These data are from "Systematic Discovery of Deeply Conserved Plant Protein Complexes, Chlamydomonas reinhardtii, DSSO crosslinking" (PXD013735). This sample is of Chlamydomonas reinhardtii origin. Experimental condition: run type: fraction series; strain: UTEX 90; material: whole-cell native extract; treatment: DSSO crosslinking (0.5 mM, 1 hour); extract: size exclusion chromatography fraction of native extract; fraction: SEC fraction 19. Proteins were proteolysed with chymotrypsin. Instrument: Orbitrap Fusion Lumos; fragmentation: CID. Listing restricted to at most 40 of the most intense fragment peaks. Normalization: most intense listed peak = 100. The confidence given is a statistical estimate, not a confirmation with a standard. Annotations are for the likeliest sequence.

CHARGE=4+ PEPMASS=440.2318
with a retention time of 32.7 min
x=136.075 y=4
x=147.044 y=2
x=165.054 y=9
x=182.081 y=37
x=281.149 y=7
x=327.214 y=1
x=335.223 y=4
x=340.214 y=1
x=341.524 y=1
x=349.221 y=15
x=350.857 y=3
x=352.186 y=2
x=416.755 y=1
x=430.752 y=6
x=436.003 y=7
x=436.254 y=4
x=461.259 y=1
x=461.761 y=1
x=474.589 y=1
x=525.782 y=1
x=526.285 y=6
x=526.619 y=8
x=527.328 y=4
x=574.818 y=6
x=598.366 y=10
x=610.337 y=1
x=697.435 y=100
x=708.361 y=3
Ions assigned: y1 +Y 182.081 | y2 +V 281.149 | y6 708.361 | b9++ 461.259 | b10++ +E 525.782 | b10+++ 350.857 | b15+++ 526.285 | imm. Y 136.075 | b9++ isotope 461.761 | b15+++ isotope 526.619
Sequences that fit:
- KKGLPDANPEDVRGVY, likely